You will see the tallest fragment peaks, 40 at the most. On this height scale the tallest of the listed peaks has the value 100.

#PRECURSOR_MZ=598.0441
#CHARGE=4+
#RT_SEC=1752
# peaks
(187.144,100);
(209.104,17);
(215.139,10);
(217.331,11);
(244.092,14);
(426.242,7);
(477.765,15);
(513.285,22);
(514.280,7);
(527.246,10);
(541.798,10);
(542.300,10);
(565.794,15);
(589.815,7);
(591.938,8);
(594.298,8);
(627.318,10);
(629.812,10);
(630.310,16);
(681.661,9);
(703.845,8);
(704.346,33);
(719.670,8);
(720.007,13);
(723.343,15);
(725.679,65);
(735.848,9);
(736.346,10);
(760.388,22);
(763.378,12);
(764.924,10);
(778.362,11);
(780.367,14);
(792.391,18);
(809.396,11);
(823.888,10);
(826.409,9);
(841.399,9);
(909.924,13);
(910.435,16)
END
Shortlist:
* TIDQIHKEAEM[Oxidation]EEHREHIK, 0.60
Matched peaks: {"y13(2+)": 841.399, "y14(2+) +H": 909.924, "y17(3+) +DQI": 725.679, "y18(3+) +I": 763.378, "b2 +TI": 215.139, "y13-CH4SO(2+)": 809.396, "a2": 187.144}

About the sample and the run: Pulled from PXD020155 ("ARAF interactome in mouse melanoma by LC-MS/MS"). Species of origin: Mus musculus. Sample details: strain: NRAS-mutated mouse melanoma cells; material: cultured melanoma cells; medium: HAM F-12 with 10% fetal bovine serum; extract: anti-ARAF immunoprecipitation, on-bead tryptic digest. The digest was prepared with trypsin. Mass spectrometer: Q Exactive HF-X. Fragmentation method: HCD.